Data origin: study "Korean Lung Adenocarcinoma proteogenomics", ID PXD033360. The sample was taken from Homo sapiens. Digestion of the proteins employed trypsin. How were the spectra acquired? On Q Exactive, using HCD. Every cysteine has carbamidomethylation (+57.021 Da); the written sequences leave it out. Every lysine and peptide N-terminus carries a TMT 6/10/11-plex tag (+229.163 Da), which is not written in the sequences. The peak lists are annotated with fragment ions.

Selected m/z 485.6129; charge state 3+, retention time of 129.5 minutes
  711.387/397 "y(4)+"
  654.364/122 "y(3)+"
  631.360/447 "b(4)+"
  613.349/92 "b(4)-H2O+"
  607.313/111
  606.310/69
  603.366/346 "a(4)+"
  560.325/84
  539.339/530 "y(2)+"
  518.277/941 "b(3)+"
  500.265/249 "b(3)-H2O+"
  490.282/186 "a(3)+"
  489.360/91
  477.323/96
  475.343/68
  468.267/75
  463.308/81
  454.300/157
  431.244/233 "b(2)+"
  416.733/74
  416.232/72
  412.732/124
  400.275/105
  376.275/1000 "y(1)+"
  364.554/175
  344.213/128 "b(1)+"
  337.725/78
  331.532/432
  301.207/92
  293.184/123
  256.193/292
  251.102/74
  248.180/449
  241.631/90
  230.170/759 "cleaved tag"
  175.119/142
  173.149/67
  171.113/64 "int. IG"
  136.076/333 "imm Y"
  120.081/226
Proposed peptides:
- NSSIIGDYK: secure, 99%
Modified residues: only the fixed ones
Formula: C59[13C]8H109N13[15N]2O20
Theoretical neutral mass: 1453.8182 Da
Mass error: -0.9 ppm
Source protein: Rab GTPase-activating protein 1 (RABGAP1, Q9Y3P9)
Residues: 930-938
Protein's organism: Homo sapiens
Precursor neutral mass: 1453.817 Da